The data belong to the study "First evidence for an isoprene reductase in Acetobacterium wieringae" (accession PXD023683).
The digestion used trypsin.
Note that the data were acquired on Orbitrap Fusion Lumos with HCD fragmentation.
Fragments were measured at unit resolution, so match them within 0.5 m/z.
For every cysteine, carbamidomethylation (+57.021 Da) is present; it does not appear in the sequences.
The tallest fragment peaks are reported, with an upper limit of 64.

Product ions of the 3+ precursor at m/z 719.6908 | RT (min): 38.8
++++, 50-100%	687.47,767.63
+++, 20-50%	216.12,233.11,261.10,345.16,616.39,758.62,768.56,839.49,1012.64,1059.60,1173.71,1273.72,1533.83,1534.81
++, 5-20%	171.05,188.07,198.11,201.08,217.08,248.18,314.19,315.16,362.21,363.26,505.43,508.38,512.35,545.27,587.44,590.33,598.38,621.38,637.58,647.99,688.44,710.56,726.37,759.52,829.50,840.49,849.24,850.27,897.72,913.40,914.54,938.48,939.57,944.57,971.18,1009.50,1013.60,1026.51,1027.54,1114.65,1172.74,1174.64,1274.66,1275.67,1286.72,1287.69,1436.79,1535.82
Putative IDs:
1) NTFPYPYTLDDAHLFITK selected as M+1 (25%)
Neutral mass: 2156.051 Da (M+1 peak)
Assigned peaks: 188.07 -> a2; 198.11 -> b2-H2O; 216.12 -> b2; 248.18 -> y2; 345.16 -> b3-H2O; 363.26 -> b3; 508.38 -> y4; 621.38 -> y5; 637.58 -> y11++; 647.99 -> y16+++; 758.62 -> y6 or y13-H2O++; 767.63 -> y13++; 829.50 -> y7; 849.24 -> y14++; 897.72 -> y15++; 944.57 -> y8; 971.18 -> y16++; 1012.64 -> y17-H2O++; 1059.60 -> y9; 1172.74 -> y10; 1273.72 -> y11; 1274.66 -> y11 isotope; 1436.79 -> y12; 1533.83 -> y13; 1534.81 -> y13 isotope